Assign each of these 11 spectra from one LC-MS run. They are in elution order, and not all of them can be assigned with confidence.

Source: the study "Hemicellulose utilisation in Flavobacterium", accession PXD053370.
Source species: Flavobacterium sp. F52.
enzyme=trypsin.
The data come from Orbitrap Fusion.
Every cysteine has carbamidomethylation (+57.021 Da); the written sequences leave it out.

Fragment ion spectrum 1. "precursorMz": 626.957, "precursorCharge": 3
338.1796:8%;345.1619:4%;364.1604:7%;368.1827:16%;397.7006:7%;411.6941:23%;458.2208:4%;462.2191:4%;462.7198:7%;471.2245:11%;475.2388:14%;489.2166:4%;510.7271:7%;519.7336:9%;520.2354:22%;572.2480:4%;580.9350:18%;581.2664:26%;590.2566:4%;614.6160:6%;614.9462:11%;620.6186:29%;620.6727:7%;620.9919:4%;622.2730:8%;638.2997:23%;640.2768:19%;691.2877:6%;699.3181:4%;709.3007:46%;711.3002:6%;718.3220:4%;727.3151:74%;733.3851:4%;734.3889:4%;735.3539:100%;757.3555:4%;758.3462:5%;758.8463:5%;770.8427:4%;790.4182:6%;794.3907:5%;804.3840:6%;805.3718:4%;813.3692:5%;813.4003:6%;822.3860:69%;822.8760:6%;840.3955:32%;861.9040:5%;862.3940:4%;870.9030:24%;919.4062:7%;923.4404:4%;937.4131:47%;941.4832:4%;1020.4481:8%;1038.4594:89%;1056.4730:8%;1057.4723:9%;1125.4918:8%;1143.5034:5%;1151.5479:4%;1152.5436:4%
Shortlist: no peptide assigned
Several fragments fit a peptide of similar m/z: HPQYNSITDSPYHYR, charge 3, m/z 626.62; its peaks: y2 338.1796, y3 475.2388, y4 638.2997, b6 727.3151, y5 735.3539, y6 822.3860, b7 840.3955, y7 937.4131, y8 1038.4594, b9 1056.4730, b10 1143.5034, y9 1151.5479

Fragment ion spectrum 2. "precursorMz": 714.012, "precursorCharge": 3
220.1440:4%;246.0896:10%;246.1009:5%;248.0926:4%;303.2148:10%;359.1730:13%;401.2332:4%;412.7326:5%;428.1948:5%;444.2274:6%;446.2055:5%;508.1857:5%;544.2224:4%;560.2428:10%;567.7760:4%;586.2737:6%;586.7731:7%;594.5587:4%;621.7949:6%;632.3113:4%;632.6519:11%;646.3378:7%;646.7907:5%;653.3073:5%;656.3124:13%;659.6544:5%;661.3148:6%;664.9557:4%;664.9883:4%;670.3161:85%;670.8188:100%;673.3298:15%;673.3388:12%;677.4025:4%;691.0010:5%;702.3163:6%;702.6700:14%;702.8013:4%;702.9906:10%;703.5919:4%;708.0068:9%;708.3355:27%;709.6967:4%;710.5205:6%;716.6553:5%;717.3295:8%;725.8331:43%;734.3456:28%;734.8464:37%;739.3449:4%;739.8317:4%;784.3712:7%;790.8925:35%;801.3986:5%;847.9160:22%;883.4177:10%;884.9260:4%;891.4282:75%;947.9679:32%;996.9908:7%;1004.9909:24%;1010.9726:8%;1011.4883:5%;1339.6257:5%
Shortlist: no reliable match

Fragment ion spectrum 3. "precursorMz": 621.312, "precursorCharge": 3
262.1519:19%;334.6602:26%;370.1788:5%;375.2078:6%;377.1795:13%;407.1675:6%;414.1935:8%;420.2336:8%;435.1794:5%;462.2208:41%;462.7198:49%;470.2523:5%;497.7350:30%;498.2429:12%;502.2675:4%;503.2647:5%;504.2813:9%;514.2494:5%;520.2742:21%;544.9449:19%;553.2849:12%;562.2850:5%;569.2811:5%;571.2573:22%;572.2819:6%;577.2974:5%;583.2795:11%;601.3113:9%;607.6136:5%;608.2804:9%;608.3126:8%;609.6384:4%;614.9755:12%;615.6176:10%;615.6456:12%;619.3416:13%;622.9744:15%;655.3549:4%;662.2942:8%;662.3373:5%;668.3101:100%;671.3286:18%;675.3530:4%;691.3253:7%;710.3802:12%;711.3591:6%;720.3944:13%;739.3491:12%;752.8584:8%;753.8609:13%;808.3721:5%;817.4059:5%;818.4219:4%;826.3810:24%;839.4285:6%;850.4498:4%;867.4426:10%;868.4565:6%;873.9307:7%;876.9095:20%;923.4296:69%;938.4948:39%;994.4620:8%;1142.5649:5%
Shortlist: unidentified
Several fragments fit a peptide of similar m/z: IDKYVTFAPSAPGHDSR, charge 3, m/z 620.98; its peaks: y2 262.1519, y3 377.1795, b4 520.2742, y5 571.2573, b5 619.3416, y6 668.3101, b6 720.3944, y7 739.3491, y8 826.3810, y9 923.4296, b8 938.4948

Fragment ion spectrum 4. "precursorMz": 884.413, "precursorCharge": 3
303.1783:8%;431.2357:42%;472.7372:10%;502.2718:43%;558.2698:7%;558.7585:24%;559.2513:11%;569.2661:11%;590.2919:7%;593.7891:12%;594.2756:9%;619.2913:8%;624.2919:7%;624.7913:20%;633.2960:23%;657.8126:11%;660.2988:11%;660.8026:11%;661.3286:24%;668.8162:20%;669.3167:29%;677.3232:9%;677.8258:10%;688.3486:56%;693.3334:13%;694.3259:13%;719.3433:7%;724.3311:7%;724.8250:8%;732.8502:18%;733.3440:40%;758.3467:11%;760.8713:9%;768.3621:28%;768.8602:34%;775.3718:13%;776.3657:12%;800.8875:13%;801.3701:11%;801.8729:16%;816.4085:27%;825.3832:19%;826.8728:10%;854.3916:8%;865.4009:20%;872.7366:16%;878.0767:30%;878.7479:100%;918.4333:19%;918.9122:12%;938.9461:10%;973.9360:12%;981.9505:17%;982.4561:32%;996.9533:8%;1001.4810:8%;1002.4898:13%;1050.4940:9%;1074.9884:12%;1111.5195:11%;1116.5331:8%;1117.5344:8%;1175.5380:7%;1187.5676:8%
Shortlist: not identified
Several fragments fit a peptide of similar m/z: FKQDAANFQSQAQANGQQWAQQR, charge 3, m/z 884.08; its peaks: y2 303.1783, y3 431.2357, y4 502.2718, b5 590.2919, b6 661.3286, y5 688.3486, b7 775.3718, y6 816.4085, b9 1050.4940

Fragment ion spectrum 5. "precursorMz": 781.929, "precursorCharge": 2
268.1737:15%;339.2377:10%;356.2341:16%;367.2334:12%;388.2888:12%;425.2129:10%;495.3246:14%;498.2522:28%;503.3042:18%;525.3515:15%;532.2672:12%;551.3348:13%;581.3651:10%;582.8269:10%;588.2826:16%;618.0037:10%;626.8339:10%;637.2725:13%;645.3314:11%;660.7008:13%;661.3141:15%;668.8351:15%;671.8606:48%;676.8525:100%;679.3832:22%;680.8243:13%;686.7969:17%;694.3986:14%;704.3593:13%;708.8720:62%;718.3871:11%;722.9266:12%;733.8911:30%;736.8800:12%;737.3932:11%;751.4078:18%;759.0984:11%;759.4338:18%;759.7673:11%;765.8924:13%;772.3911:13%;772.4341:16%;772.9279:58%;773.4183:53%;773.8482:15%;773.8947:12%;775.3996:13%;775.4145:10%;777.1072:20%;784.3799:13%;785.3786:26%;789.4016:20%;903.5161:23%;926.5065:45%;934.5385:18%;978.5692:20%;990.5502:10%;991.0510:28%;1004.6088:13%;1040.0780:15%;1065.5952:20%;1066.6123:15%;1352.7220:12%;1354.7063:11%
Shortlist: unidentified

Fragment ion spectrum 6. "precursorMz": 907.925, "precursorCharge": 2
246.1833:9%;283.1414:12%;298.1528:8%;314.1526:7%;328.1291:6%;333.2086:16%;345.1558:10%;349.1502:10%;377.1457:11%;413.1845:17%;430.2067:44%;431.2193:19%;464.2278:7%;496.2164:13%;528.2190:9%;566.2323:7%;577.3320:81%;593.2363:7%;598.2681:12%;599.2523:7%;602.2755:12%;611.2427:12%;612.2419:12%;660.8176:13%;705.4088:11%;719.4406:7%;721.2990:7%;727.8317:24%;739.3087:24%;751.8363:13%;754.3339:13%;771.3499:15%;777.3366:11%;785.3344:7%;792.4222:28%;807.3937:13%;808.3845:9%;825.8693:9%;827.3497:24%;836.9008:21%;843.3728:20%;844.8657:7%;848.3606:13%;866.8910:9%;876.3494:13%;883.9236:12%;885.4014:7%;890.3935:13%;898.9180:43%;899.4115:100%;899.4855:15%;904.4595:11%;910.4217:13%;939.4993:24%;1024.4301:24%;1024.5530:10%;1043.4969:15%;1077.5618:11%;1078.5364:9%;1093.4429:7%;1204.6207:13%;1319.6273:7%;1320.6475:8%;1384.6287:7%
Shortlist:
#1 STLENACFNTTTEAKK [0.25]
Fragment assignments:
246.1833:9% ?;283.1414:12% ?;298.1528:8% ?;314.1526:7% ?;328.1291:6% ?;333.2086:16% ?;345.1558:10% ?;349.1502:10% ?;377.1457:11% ?;413.1845:17% ?;430.2067:44% ?;431.2193:19% b4;464.2278:7% ?;496.2164:13% ?;528.2190:9% ?;566.2323:7% ?;577.3320:81% ?;593.2363:7% ?;598.2681:12% ?;599.2523:7% ?;602.2755:12% ?;611.2427:12% ?;612.2419:12% ?;660.8176:13% ?;705.4088:11% ?;719.4406:7% ?;721.2990:7% ?;727.8317:24% ?;739.3087:24% ?;751.8363:13% ?;754.3339:13% ?;771.3499:15% ?;777.3366:11% ?;785.3344:7% ?;792.4222:28% ?;807.3937:13% ?;808.3845:9% ?;825.8693:9% b15-H2O²⁺;827.3497:24% ?;836.9008:21% ?;843.3728:20% ?;844.8657:7% ?;848.3606:13% ?;866.8910:9% ?;876.3494:13% ?;883.9236:12% ?;885.4014:7% ?;890.3935:13% ?;898.9180:43% precursor-H2O²⁺;899.4115:100% precursor-NH3²⁺;899.4855:15% ?;904.4595:11% ?;910.4217:13% ?;939.4993:24% ?;1024.4301:24% ?;1024.5530:10% ?;1043.4969:15% ?;1077.5618:11% ?;1078.5364:9% ?;1093.4429:7% ?;1204.6207:13% ?;1319.6273:7% ?;1320.6475:8% ?;1384.6287:7% y12

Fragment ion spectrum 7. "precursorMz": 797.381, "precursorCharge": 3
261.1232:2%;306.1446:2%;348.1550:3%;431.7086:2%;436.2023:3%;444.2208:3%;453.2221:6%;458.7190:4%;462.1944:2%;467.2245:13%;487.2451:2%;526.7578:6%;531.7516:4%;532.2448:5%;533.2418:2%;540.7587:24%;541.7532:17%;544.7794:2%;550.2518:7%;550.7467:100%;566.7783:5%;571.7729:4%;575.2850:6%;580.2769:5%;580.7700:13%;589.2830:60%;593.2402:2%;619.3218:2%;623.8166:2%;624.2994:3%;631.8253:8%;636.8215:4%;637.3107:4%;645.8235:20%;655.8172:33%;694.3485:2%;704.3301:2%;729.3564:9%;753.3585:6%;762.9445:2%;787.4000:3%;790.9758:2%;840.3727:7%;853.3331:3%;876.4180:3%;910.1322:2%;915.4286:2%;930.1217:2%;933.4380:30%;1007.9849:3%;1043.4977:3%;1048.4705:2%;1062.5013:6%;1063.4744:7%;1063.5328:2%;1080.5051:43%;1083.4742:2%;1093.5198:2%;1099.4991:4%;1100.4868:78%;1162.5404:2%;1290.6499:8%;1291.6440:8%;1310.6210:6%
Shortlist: unidentified
Several fragments fit a peptide of similar m/z: GFTANKNEAFPIPYSEFNNTK, charge 3, m/z 797.05; its peaks: b3 306.1446, b6 619.3218, b9 933.4380, b10 1080.5051, y9 1099.4991, b12 1290.6499

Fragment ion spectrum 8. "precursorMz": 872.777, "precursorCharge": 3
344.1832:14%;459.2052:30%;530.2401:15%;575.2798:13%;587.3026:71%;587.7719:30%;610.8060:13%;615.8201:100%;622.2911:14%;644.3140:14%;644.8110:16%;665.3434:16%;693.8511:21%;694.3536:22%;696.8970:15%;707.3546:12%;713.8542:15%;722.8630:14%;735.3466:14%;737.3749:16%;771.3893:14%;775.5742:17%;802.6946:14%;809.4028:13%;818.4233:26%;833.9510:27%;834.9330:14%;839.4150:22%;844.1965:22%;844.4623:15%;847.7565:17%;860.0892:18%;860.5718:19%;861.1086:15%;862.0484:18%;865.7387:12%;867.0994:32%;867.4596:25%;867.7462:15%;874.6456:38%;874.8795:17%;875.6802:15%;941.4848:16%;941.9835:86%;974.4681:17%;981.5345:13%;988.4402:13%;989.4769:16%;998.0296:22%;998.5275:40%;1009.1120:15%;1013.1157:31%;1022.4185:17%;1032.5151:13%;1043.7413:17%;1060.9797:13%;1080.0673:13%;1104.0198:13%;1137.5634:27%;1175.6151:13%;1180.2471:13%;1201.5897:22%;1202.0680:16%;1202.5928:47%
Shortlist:
#1 TLEDYLKKNYGSYNYLSILYR [0.45]
Fragment assignments:
344.1832:14% b3;459.2052:30% b4;530.2401:15% ?;575.2798:13% ?;587.3026:71% ?;587.7719:30% ?;610.8060:13% ?;615.8201:100% ?;622.2911:14% ?;644.3140:14% ?;644.8110:16% ?;665.3434:16% ?;693.8511:21% ?;694.3536:22% ?;696.8970:15% ?;707.3546:12% a6;713.8542:15% ?;722.8630:14% ?;735.3466:14% b6;737.3749:16% ?;771.3893:14% ?;775.5742:17% ?;802.6946:14% ?;809.4028:13% ?;818.4233:26% ?;833.9510:27% ?;834.9330:14% ?;839.4150:22% ?;844.1965:22% ?;844.4623:15% ?;847.7565:17% ?;860.0892:18% ?;860.5718:19% ?;861.1086:15% ?;862.0484:18% ?;865.7387:12% ?;867.0994:32% precursor-NH3³⁺;867.4596:25% ?;867.7462:15% ?;874.6456:38% ?;874.8795:17% ?;875.6802:15% ?;941.4848:16% y15²⁺;941.9835:86% ?;974.4681:17% b16-H2O²⁺;981.5345:13% ?;988.4402:13% ?;989.4769:16% ?;998.0296:22% y16²⁺;998.5275:40% y16²⁺ 13C;1009.1120:15% ?;1013.1157:31% ?;1022.4185:17% ?;1032.5151:13% ?;1043.7413:17% ?;1060.9797:13% ?;1080.0673:13% ?;1104.0198:13% ?;1137.5634:27% ?;1175.6151:13% ?;1180.2471:13% ?;1201.5897:22% y19²⁺;1202.0680:16% ?;1202.5928:47% ?

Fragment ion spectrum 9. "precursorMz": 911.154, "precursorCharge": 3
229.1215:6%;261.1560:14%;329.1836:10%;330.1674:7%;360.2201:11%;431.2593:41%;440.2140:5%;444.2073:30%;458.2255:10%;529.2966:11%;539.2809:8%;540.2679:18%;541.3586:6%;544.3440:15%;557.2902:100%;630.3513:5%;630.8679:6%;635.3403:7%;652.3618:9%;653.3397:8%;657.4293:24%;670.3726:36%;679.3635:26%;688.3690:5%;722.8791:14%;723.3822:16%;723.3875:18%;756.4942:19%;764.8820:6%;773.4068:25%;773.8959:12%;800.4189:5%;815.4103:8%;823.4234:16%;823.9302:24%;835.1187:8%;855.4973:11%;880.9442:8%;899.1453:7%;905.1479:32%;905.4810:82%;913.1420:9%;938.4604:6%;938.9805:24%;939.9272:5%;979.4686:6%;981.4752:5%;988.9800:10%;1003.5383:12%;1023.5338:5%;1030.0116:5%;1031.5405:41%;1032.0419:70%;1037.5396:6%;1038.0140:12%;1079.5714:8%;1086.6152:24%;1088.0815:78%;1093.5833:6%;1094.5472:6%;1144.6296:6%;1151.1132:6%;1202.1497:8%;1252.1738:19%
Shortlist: unidentified

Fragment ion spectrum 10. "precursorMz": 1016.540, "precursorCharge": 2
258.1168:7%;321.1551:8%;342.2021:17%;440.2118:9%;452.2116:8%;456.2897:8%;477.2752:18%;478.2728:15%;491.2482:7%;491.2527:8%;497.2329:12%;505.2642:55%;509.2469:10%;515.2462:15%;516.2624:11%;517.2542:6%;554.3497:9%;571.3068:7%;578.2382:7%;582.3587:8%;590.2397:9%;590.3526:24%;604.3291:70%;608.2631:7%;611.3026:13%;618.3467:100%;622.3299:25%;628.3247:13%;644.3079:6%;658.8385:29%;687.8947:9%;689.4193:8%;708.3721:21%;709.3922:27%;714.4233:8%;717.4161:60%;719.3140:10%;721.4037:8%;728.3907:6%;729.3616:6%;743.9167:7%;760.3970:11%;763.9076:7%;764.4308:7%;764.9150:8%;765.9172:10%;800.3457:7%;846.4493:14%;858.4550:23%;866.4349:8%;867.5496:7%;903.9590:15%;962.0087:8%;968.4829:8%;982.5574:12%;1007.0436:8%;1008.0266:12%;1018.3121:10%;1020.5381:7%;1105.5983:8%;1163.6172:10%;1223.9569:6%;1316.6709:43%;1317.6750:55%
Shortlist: none found
Several fragments fit a peptide of similar m/z: LLDYIVPDFVHVLYNGR, charge 2, m/z 1017.05; its peaks: b3 342.2021, b4 505.2642, y4 509.2469, b5 618.3467, y5 622.3299, b6 717.4161, y6 721.4037, y7 858.4550, y11 1316.6709

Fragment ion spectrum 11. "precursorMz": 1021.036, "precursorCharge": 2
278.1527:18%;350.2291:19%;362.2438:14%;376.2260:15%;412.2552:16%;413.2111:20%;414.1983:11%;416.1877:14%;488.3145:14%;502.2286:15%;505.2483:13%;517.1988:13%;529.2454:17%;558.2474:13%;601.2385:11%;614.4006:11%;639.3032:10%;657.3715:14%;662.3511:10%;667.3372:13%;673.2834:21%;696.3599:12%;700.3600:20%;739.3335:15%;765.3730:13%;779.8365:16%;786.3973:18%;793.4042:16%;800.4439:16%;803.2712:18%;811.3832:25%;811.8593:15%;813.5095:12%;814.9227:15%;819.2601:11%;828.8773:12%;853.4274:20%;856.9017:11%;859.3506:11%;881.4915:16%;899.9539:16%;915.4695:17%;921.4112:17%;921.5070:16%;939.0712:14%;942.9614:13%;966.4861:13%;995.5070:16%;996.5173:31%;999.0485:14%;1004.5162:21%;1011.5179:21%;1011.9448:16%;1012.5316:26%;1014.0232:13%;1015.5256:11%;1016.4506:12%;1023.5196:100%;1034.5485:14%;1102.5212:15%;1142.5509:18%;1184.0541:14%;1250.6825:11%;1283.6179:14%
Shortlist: not identified